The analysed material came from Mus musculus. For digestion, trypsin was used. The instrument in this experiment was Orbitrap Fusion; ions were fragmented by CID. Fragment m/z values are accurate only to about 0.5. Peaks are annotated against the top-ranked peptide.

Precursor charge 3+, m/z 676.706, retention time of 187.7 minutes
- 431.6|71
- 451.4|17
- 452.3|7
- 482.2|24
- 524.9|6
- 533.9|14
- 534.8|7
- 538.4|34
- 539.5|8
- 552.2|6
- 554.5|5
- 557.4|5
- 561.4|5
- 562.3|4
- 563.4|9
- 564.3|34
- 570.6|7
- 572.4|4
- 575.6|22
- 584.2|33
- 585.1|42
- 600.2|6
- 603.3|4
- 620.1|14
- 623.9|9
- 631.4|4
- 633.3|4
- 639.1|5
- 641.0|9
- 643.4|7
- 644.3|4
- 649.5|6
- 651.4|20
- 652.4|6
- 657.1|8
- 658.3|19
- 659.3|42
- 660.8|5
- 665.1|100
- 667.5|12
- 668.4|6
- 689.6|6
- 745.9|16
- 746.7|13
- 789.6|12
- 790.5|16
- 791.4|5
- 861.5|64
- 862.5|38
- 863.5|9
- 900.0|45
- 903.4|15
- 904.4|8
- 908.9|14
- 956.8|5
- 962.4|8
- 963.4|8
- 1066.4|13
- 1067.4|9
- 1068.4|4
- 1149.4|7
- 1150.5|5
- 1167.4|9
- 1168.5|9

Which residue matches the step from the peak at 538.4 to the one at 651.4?
The separation is 113.0, consistent with leucine or isoleucine (L/I) at residue mass 113.1.

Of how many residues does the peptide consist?
Residues: 17.

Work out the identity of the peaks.
451.4 [y3 +YLR], 538.4 [y4 +S], 651.4 [y5 +L], 861.5 [y7 +PL], 431.6 [y7 2+], 962.4 [y8 +T], 482.2 [y8 2+], 563.4 [y9 2+ +Y], 620.1 [y10 2+ +I], 908.9 [y15 2+], 572.4 [b5], 643.4 [b6 +A], 790.5 [b7 +F], 903.4 [b8 +I], 1066.4 [b9 +Y], 533.9 [b9 2+], 584.2 [b10 2+ +T], 689.6 [b12 2+ +PL], 745.9 [b13 2+ +L], 789.6 [b14 2+ +S], 623.9 [b11-H2O 2+], 539.5 [y4 isotope], 652.4 [y5 isotope], 791.4 [b7 isotope], 862.5 [y7 isotope], 904.4 [b8 isotope], 1067.4 [b9 isotope]

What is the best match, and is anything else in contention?
VLTEEAFIYTPLLSYLR
Confidence: near certain, 99%

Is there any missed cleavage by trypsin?
Count: 0.